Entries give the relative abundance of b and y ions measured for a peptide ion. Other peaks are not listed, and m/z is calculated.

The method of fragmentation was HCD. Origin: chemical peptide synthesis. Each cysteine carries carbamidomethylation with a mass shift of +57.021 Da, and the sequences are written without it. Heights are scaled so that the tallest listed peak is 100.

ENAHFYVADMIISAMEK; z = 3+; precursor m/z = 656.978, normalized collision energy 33
147.11 10 y(1)
244.09 1 b(2)
276.16 15 y(2)
339.68 2 y(6)++
407.20 15 y(3)
431.20 6 b(7)++
452.19 11 b(4)
478.23 18 y(4)
524.23 12 b(9)++
565.27 60 y(5)
589.75 2 b(10)++
599.26 17 b(5)
678.35 100 y(6)
762.32 20 b(6)
791.43 33 y(7)
861.39 17 b(7)
863.42 2 y(15)++
922.47 9 y(8)
932.43 7 b(8)
1037.50 9 y(9)
1047.45 49 b(9)
1108.54 4 y(10)
1178.49 23 b(10)
1291.58 4 b(11)

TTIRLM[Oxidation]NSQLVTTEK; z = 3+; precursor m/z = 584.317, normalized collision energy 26
147.11 14 y(1)
203.10 34 b(2)
276.16 7 y(2)
366.71 7 b(6)++
377.20 11 y(3)
423.73 7 b(7)++
453.25 13 y(8)++
467.24 33 b(8)++
472.29 7 b(4)
478.25 43 y(4)
531.27 14 b(9)++
577.32 64 y(5)
585.37 3 b(5)
587.82 7 b(10)++
690.40 81 y(6)
732.41 17 b(6)
774.92 100 y(13)++
818.46 34 y(7)
825.45 23 y(14)++
846.45 16 b(7)
905.49 10 y(8)
933.48 13 b(8)
1019.54 9 y(9)
1061.54 16 b(9)
1174.62 3 b(10)

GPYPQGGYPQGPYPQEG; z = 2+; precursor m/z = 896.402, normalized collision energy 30
155.08 9 b(2)
318.14 9 b(3)
333.14 6 y(3)
415.20 2 b(4)
430.19 100 y(4)
543.26 19 b(5)
593.26 4 y(5)
600.28 7 b(6)
657.30 6 b(7)
690.31 4 y(6)
747.33 12 y(7)
820.36 24 b(8)
917.42 3 b(9)
972.44 27 y(9)
1045.47 13 b(10)
1102.50 9 b(11)
1135.51 2 y(10)
1199.55 1 b(12)
1362.61 20 b(13)

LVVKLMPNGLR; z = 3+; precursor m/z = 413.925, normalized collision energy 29
175.12 27 y(1)
213.16 23 b(2)
278.66 16 y(5)++
288.20 4 y(2)
345.22 22 y(3)
440.32 9 b(4)
459.27 29 y(4)
464.77 28 y(8)++
514.31 8 y(9)++
553.41 12 b(5)
556.32 100 y(5)
563.84 4 y(10)++
684.45 5 b(6)
687.36 45 y(6)
800.44 93 y(7)
928.54 13 y(8)

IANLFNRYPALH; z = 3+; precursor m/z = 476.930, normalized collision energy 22
156.08 9 y(1)
185.13 18 b(2)
269.16 2 y(2)
299.17 6 b(3)
412.26 2 b(4)
435.73 2 y(7)++
437.25 4 y(4)
509.27 23 y(8)++
565.81 11 y(9)++
580.81 1 b(10)++
622.83 100 y(10)++
658.35 63 y(11)++
1089.58 5 b(9)
1160.62 2 b(10)

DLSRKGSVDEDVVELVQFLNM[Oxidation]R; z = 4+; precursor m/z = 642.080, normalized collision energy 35
175.12 10 y(1)
229.12 20 b(2)
275.14 6 y(4)++
316.15 3 b(3)
322.15 8 y(2)
348.68 8 y(5)++
412.71 8 y(6)++
436.20 44 y(3)
462.24 3 y(7)++
467.57 2 b(13)+++
472.25 6 b(4)
479.75 6 b(9)++
510.59 3 b(14)+++
544.27 6 b(10)++
549.28 44 y(4)
601.79 49 b(11)++
651.32 72 b(12)++
673.01 2 b(18)+++
696.35 59 y(5)
700.85 44 b(13)++
744.40 6 b(7)
765.38 100 b(14)++
821.92 33 b(15)++
824.41 48 y(6)
843.47 4 b(8)
871.45 6 b(16)++
923.48 6 y(7)
935.48 3 b(17)++
958.50 3 b(9)
1036.56 1 y(8)
1087.54 2 b(10)
1202.56 1 b(11)

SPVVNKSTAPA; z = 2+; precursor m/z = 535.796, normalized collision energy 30
185.09 16 b(2)
187.11 100 y(2)
258.14 6 y(3)
284.16 20 b(3)
383.23 8 b(4)
491.27 2 b(10)++
492.28 14 y(10)++
497.27 4 b(5)
574.32 3 y(6)
625.37 2 b(6)
688.36 17 y(7)
712.40 2 b(7)
787.43 20 y(8)
813.45 3 b(8)
884.48 26 b(9)
886.50 8 y(9)

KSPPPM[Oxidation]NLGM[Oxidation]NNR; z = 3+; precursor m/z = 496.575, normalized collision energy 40
157.10 7 b(3)++
175.12 17 y(1)
216.13 9 b(2)
254.15 17 b(5)++
289.16 5 y(2)
313.19 19 b(3)
327.67 10 b(6)++
384.69 2 b(7)++
403.20 12 y(3)
410.24 54 b(4)
507.29 2 b(5)
539.74 2 y(9)++
543.26 100 b(10)++
550.24 9 y(4)
588.27 5 y(10)++
607.26 65 y(5)
654.33 9 b(6)
720.35 8 y(6)
768.37 12 b(7)
834.39 11 y(7)

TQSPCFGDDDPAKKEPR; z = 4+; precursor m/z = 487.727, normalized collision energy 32
175.12 5 y(1)
230.11 23 b(2)
272.17 66 y(2)
317.15 27 b(3)
329.21 3 y(5)++
364.72 4 y(6)++
390.86 2 y(10)+++
401.21 9 y(3)
409.87 2 y(11)+++
413.25 90 y(7)++
414.20 5 b(4)
458.89 1 y(12)+++
470.76 17 y(8)++
528.28 28 y(9)++
529.31 18 y(4)
544.59 3 y(14)+++
573.60 1 y(15)+++
574.23 30 b(5)
585.79 27 y(10)++
614.30 100 y(11)++
657.40 9 y(5)
687.84 39 y(12)++
728.44 7 y(6)
767.85 3 y(13)++
825.49 17 y(7)
940.52 2 y(8)